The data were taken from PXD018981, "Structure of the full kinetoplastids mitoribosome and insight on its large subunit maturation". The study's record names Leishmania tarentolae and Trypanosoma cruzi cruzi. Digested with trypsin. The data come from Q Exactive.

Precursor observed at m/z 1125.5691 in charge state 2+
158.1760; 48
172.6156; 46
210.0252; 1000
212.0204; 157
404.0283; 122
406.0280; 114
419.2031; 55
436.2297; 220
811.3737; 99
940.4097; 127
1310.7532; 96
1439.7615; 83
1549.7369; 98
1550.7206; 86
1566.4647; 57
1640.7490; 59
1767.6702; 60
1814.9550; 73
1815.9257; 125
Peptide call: NKLVRPTLLC[Carbamidomethyl]DEPYDFNR
Assignment confidence: 60%
Fragment assignments: 419.2031 y(3)-NH3; 436.2297 y(3); 811.3737 y(6); 940.4097 y(7); 1439.7615 b(12)